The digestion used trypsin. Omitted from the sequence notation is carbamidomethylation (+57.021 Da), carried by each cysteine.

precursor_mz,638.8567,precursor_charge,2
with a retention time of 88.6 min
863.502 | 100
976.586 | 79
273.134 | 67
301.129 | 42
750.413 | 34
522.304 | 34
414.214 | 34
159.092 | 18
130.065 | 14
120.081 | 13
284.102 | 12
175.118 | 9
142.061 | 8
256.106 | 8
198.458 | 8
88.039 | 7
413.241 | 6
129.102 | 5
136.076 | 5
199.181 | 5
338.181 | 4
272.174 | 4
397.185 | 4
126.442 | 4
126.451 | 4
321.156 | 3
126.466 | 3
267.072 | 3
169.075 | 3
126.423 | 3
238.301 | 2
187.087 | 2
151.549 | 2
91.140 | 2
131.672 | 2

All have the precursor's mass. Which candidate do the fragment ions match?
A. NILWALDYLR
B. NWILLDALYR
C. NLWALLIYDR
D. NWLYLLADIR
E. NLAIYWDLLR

Final answer: B, NWILLDALYR.

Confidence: firm
Identified fragments: 88.039 (immonium D), 136.076 (immonium Y), 159.092 (immonium W), 175.118 (y1), 273.134 (a2), 284.102 (b2-NH3), 301.129 (b2), 321.156 (y2-NH3), 338.181 (y2), 397.185 (b3-NH3), 413.241 (int. LLDA), 414.214 (b3), 522.304 (y4), 750.413 (y6), 863.502 (y7), 976.586 (y8)